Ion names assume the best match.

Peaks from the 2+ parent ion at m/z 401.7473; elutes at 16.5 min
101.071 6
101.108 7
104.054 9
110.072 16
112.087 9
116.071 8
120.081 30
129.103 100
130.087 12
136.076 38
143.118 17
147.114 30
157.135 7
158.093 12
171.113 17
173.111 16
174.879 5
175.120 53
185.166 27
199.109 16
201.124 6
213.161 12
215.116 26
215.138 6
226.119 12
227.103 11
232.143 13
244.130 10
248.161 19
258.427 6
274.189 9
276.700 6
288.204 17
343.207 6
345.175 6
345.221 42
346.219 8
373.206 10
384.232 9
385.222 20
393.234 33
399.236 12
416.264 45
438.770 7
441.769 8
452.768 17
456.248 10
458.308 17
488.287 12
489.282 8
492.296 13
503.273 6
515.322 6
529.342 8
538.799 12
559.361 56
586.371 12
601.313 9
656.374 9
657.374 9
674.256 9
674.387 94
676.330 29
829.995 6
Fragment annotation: y(1) +R 175.12; y(2) +G 232.14; y(3) +L 345.22; y(4) +L 458.31; y(5) +T 559.36; y(6) +D 674.39; b(2) +KD 244.13; b(3) +T 345.18; y(1)-NH3 158.09; y(2)-NH3 215.12; y(6)-H2O 656.37; b(2)-H2O 226.12; b(2)-NH3 227.10; a(1) 101.11; precursor-NH3 2+ 393.23; imm(R-NH3) 112.09
Peptide: KDTLLGR
P(correct): 0.99
Molecular formula: C34H63N11O11
Theoretical neutral mass: 801.4709 Da
Mass error: +11.4 ppm
Share of listed intensity explained: 36%
Cleavages seen: 6 of 6
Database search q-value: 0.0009
Measured neutral mass: 801.480 Da
Peptide ends: one end was not made by the enzyme

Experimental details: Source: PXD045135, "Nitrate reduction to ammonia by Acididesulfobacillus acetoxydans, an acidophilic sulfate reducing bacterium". The sample analysed here came from Acididesulfobacillus acetoxydans. Conditions of this sample: strain: DSM 29876; material: cells; medium: anoxic basal medium with glycerol and yeast extract; time: mid-exponential phase; treatment: sulfate as electron acceptor (20 mM sulfate). The digest was prepared with trypsin. Mass spectrometer: Orbitrap Exploris 480. Fragmentation method: HCD.